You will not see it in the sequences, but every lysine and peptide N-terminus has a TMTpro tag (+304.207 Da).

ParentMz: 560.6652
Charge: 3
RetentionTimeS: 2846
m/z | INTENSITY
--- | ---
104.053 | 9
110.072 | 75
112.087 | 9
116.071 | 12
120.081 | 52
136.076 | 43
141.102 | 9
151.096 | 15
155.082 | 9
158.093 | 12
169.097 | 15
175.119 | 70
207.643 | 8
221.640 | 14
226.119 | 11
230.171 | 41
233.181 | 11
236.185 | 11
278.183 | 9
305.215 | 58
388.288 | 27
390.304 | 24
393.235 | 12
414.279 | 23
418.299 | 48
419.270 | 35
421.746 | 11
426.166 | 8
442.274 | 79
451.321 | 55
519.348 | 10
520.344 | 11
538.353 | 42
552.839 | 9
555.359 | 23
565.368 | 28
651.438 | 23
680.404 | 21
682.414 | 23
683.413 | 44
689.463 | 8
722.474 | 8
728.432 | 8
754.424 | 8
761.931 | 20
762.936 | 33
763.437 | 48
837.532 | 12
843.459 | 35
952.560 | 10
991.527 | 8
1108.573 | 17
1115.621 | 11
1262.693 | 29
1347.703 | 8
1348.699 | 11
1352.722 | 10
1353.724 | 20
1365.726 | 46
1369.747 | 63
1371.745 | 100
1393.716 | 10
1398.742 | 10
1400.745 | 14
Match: IFYDMKVR (99%)
Mods: only the fixed ones
Calculated mass: 1678.9726 Da
Precursor error: +0.7 ppm
Bond coverage: 5 of 7
From protein: Destrin (Dstn, Q9R0P5)
Species: Mus musculus
Observed mass: 1678.974 Da
Order not fixed by the main ion series: M5-V7
Identified fragments: 175.12 y1+, 837.53 y4+, 419.27 y4++, 952.56 y5+, 1115.62 y6+, 1262.69 y7+, 418.30 b1+, 565.37 b2+, 728.43 b3+, 843.46 b4+, 158.09 y1-NH3+, 689.46 y3-NH3+, 390.30 a1+, 426.17 internal FYD, 104.05 imm M, 112.09 imm R-NH3, 120.08 imm F, 136.08 imm Y, 305.22 whole tag

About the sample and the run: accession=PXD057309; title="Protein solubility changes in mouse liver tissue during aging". Sample from Mus musculus. Recorded for this sample: run type: fraction series; material: liver; fraction: 15. Protease used: trypsin. The mass spectrometer used was Orbitrap Exploris 480, with HCD as the fragmentation method.